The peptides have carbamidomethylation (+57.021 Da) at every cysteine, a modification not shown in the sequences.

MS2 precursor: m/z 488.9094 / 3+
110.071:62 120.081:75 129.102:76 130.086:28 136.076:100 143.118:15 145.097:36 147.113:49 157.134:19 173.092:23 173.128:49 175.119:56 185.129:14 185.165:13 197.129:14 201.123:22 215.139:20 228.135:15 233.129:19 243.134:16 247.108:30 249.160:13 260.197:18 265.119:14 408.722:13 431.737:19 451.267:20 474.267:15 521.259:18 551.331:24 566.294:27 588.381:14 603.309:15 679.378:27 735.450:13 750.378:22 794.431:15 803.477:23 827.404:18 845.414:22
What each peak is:
m/z 175.119: y(1) +R
m/z 451.267: y(3) +YI
m/z 566.294: y(4) +D
m/z 679.378: y(5) +L
m/z 408.722: y(6)^2 +H
m/z 521.259: y(8)-H2O^2
m/z 265.119: a(2)
m/z 110.071: Imm-H
m/z 136.076: Imm-Y
Call: EYLENHLDYIR
Confidence: 99%
Formula: C66H97N17O21
Monoisotopic mass: 1463.7045 Da
Mass error: +1.3 ppm
Cleavages seen: 5 of 10
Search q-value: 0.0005
Precursor neutral mass: 1463.706 Da

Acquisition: Proteins were cut into peptides with trypsin. The spectra come from Orbitrap Exploris 480, and fragmentation was by HCD.